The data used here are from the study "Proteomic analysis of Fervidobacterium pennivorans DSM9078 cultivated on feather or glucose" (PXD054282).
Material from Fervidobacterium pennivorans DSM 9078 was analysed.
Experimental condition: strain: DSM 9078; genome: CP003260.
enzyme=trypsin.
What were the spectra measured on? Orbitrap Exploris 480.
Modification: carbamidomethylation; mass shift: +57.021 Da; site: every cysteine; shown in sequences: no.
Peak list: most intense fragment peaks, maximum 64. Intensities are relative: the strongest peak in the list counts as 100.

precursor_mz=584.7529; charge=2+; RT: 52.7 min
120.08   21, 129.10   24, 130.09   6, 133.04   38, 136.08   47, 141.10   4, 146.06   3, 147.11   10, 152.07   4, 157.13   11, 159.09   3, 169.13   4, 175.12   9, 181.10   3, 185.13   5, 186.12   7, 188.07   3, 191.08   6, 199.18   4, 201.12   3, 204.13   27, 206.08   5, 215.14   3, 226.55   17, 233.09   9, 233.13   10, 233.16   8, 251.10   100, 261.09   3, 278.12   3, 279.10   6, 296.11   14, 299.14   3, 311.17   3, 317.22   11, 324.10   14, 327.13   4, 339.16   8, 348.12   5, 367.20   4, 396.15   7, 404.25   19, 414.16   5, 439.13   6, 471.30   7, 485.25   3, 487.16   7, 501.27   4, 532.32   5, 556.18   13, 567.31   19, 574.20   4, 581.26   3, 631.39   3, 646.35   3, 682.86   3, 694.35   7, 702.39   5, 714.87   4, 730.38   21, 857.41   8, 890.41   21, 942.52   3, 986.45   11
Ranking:
1. DYCYYSIGK [0.99]
Molecular formula: C53H73N11O17S; Calculated monoisotopic mass: 1167.4907 Da; Matched intensity: 64%; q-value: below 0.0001; Taxon: Fervidobacterium pennivorans; Cleavage: one end was not made by the enzyme; Order taken from the database: D1-Y2
Matched peaks: 129.10: y1-H2O; 130.09: y1-NH3; 133.04: C(cam) immonium; 136.08: Y immonium; 147.11: y1; 186.12: y2-H2O; 201.12: int SI; 204.13: y2; 251.10: a2; 261.09: b2-H2O; 279.10: b2; 296.11: int YC-CO; 299.14: int YY-CO; 317.22: y3; 324.10: int YC; 327.13: int YY; 396.15: int YYS-H2O; 404.25: y4; 414.16: int YYS; 439.13: b3; 487.16: int YCY; 567.31: y5; 574.20: int CYYS; 730.38: y6; 890.41: y7